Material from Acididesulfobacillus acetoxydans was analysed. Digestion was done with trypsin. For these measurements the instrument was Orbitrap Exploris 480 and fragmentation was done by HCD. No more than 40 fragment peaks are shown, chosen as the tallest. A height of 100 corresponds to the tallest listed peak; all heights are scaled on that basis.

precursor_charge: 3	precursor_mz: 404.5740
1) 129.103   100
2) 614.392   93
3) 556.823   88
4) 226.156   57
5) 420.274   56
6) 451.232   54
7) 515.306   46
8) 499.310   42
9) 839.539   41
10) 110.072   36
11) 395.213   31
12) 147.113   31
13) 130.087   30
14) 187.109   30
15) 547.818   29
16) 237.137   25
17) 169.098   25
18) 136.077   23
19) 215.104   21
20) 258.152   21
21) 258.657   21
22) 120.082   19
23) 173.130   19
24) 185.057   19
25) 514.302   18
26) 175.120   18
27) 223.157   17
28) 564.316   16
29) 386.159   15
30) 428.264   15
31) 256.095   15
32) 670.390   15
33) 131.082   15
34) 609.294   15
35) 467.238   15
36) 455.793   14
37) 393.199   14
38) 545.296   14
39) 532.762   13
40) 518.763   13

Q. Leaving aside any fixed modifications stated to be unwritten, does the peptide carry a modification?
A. No, none to report.

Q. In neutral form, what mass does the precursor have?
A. 1210.700 Da, found by subtracting 1.00728 from the m/z and multiplying the difference by 3.

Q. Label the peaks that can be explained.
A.
y1 +K 147.113
y5 614.392
y7 +PK 839.539
y7²⁺ 420.274
y8²⁺ +A 455.793
y9²⁺ +S 499.310
y10²⁺ +D 556.823
b2 +VD 215.104
y1-H2O 129.103
y1-NH3 130.087
y10-H2O²⁺ 547.818
a2 187.109

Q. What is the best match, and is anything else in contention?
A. VDSAPKPIKEK (high, 99%)

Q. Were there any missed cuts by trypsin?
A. Yes: after K9 (1 in all).

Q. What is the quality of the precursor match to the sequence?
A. m/z calculated: 404.5713. Resulting error: +6.6 ppm.